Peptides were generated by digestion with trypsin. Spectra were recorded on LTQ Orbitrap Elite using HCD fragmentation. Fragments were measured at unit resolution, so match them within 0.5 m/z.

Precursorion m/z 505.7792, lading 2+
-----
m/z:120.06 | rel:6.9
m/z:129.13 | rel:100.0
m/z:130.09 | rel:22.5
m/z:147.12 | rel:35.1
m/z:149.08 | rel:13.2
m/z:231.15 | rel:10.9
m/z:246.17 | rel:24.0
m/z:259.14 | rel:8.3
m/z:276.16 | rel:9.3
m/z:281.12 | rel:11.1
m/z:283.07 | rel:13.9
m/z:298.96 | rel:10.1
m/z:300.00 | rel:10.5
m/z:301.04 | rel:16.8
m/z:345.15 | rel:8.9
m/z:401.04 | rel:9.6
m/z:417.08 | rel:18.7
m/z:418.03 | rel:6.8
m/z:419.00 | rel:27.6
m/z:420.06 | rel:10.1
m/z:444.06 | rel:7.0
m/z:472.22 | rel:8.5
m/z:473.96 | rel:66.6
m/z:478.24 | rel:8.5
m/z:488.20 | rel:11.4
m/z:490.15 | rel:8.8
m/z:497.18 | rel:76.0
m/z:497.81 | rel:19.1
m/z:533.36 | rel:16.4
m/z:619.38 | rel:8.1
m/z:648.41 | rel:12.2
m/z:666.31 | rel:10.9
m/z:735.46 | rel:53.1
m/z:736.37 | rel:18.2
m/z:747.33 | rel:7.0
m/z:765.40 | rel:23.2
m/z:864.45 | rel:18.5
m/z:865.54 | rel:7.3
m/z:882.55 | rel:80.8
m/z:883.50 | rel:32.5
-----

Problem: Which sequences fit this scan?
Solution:
* KFSDSTVVK (firm)

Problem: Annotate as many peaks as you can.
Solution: 120.06 = immonium F, 129.13 = y1-H2O, 147.12 = y1, 246.17 = y2, 259.14 = b2-NH3, 276.16 = b2, 345.15 = b3-H2O or y3, 478.24 = b4, 497.18 = parent-H2O 2+, 533.36 = y5, 648.41 = y6, 666.31 = b6, 735.46 = y7, 736.37 = y7 isotope, 747.33 = b7-H2O, 765.40 = b7, 864.45 = b8, 882.55 = y8, 883.50 = y8 isotope

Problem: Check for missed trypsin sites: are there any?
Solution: It contains 1, located after K1.

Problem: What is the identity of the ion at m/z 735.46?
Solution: Assignment for m/z 735.46: y7, i.e. the last 7 residues (SDSTVVK), charge 1+.